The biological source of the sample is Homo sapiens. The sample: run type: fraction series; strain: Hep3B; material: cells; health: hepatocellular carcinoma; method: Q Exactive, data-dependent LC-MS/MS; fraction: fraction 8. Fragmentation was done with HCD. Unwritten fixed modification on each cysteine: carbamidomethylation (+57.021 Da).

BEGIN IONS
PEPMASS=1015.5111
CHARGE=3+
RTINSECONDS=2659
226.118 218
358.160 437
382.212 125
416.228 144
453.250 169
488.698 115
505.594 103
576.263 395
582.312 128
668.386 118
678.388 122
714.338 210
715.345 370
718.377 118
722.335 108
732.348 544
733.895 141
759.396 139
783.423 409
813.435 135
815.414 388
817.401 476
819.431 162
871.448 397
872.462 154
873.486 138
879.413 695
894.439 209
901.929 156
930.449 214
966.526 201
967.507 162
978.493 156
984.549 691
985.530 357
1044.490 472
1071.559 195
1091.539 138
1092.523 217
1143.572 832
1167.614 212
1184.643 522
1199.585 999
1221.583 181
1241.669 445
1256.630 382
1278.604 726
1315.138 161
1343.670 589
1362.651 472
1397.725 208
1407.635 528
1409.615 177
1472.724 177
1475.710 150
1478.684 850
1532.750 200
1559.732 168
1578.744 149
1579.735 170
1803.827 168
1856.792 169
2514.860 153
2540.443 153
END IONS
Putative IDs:
#1 EKKEEQVISLGPQVAEGENVFGVCHIF selected as M+1 (prob. 90%)
PTMs: only the fixed ones
Formula: C135H211N35O43S
Calculated mass: 3042.5121 Da
Bond coverage: 16 of 26
Source protein: Small ribosomal subunit protein uS11 (RPS14, P62263)
Protein positions: 8-34
Taxon: Homo sapiens
Interpreted peaks: 226.118 = internal PQ; 416.228 = y3; 576.263 = y4; 732.348 = y6; 733.895 = b13(2+); 783.423 = b14(2+); 871.448 = b7; 879.413 = y7; 901.929 = y16(2+); 930.449 = y17(2+); 966.526 = b8-H2O; 967.507 = b8-NH3; 978.493 = y8; 984.549 = b8; 1071.559 = b9; 1092.523 = y9; 1167.614 = b10-NH3; 1184.643 = b10; 1221.583 = y10; 1241.669 = b11; 1256.630 = y23-NH3(2+); 1278.604 = y11; 1407.635 = y12; 1478.684 = y13; 1559.732 = y14-H2O